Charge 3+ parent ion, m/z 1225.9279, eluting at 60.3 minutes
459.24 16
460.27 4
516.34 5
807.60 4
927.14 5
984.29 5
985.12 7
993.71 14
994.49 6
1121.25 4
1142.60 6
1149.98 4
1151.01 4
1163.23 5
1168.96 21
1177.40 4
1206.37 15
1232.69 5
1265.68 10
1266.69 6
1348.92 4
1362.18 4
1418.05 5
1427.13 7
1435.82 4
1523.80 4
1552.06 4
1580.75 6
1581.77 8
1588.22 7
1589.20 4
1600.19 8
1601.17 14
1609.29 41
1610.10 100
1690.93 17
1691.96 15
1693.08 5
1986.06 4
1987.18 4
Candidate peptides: {"GDNQSPIELHTKDIKH(+57.02)DPSLQPWSASYDPGSAK": "very low, 5%", "GDNQSPIELHTKDIK(+57.02)HDPSLQPWSASYDPGSAK": "very low, 5%", "GDNQSPIELH(+57.02)TKDIKHDPSLQPWSASYDPGSAK": "very low, 5%", "GDNQSPIELHTK(+57.02)DIKHDPSLQPWSASYDPGSAK": "very low, 5%"}
Localization is not certain.
Ion assignments, taking the likeliest candidate:
y5+: 459.24
y5+ isotope: 460.27
b16-H2O++: 927.14
b17++: 993.71
y20++: 1121.25
y31+++: 1168.96
b32+++: 1177.40
b21++: 1206.37
y12+: 1265.68
y12+ isotope: 1266.69
b25++: 1427.13
b13+: 1435.82
b27++: 1552.06
y28++: 1588.22
b28-H2O++: 1600.19
b28-NH3++: 1601.17
b28++: 1609.29
y16+: 1690.93
y16+ isotope: 1691.96
b17+: 1986.06
b17+ isotope: 1987.18

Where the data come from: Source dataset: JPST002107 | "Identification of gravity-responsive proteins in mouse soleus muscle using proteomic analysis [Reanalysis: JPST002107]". The sample derives from Mus musculus. Recorded for this sample: strain: C57BL/6J; material: soleus muscle; treatment: hypergravity. Enzyme used for proteolysis: trypsin. The measurements were made on LTQ Orbitrap Elite. Expect fragment mass errors of up to 0.5 m/z.